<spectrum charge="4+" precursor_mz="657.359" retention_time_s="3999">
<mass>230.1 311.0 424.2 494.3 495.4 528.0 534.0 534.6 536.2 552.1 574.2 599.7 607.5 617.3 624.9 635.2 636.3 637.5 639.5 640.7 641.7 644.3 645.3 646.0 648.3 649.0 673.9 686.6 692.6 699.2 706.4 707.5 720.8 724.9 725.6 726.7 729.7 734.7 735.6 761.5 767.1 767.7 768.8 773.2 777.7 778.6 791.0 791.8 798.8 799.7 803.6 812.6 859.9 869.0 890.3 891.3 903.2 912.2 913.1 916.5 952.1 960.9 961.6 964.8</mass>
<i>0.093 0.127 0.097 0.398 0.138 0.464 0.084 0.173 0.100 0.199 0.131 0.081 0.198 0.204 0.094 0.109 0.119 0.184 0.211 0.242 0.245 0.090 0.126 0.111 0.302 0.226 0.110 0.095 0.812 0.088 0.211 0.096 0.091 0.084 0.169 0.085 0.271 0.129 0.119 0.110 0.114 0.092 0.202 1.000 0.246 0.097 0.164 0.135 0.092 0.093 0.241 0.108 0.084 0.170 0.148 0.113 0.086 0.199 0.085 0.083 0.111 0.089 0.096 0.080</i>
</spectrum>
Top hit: YM(ox)LQPAKDQSTDGATLLAVLPIHK 90%
Modifications: oxidation on M2
Molecular formula: C117H192N30O36S
Calculated mass: 2625.3836 Da
Intensity explained: 39%
Bond coverage: 11 of 23
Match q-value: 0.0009
Source protein: G-protein coupled receptors family 3 profile domain-containing protein (A0A8W8K829)
Species: Magallana gigas
Precursor neutral mass: 2625.407 Da
Labelled peaks: 311.0 b2; 424.2 b3; 494.3 y4; 495.4 y4 isotope; 552.1 b4; 607.5 y5; 692.6 y20^3; 706.4 y6; 707.5 y6 isotope; 724.9 y14^2; 768.8 y15^2; 773.2 y22^3; 777.7 y7; 778.6 y7 isotope; 812.6 b15^2; 869.0 b16^2; 960.9 b18^2

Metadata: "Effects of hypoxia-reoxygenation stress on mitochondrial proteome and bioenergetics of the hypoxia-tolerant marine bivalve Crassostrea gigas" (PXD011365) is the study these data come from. organism=Magallana gigas. Recorded for this sample: material: gill mitochondria. Proteins were proteolysed with trypsin. Fragmented using CID. Fragment masses are of low resolution, good to about 0.5 m/z.